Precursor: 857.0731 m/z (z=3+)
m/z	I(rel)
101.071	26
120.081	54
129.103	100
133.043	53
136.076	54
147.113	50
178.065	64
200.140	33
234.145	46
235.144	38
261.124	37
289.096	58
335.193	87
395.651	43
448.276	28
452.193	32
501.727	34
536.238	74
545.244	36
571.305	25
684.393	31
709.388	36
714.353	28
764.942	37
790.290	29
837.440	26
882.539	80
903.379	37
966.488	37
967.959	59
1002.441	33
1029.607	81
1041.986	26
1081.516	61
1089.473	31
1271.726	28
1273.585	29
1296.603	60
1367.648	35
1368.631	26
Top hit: C(cam)QSYGGHLVSIASQDEQNFITSK
Probability: 99%
Modified residues: carbamidomethylation on C1
Intensity explained: 65%
Backbone bonds with an ion: 15 of 22
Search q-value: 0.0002
Protein: Uncharacterized protein LOC116296722 (LOC116296722, A0A6P8HZ03)
Fragment ions: 129.103 = y1-H2O+, 335.193 = y3+, 536.238 = b10-H2O++, 1081.516 = y9+, 1296.603 = y11+, 289.096 = b2+, 136.076 = immonium Y, 120.081 = immonium F, 133.043 = a1+, 147.113 = y1+, 234.145 = y2+, 395.651 = b7++, 903.379 = b8+, 966.488 = y8+, 709.388 = y6+, 545.244 = b10++, 1367.648 = y12+, 501.727 = b9++, 1002.441 = b9+, 452.193 = b8++, 1089.473 = b10+, 790.290 = b7+, 448.276 = y4+, 837.440 = y7+, 101.071 = immonium Q

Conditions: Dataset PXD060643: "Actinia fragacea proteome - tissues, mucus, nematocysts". Organism(s): Actinia fragacea. Proteolysis was carried out with trypsin. How were the spectra acquired? On Q Exactive HF, using HCD.